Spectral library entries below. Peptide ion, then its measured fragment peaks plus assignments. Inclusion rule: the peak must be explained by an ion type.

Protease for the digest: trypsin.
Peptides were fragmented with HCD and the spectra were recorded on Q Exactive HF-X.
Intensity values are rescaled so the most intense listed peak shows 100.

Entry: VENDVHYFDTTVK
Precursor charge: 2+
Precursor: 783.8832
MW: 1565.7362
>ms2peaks
110.073:16 "Imm-H"
129.104:38 "y1-18"
130.088:34 "y1-17"
147.115:73 "y1"
201.126:40 "a2"
229.121:60 "b2"
230.080:16 "internal ND"
246.184:38 "y2"
329.150:12 "internal NDV"
343.165:12 "b3"
347.232:13 "y3"
359.123:12 "internal END"
448.282:59 "y4"
458.194:68 "b4"
505.757:26 "y8^2"
529.271:16 "a5"
555.294:18 "y9^2"
557.264:15 "b5"
666.329:14 "a6"
669.829:54 "y11^2"
694.323:37 "b6"
710.379:45 "y6"
725.349:17 "y12-18^2"
734.350:30 "y12^2"
774.880:17 "prec-18^2"
775.378:19 "prec-17^2"
857.390:23 "b7"
873.446:70 "y7"
1010.506:100 "y8"
1109.577:21 "y9"
1119.487:28 "b9"
1224.596:12 "y10"
1303.571:19 "b11-18"
1321.581:13 "b11"
1338.655:19 "y11"
Probability correct: 0.99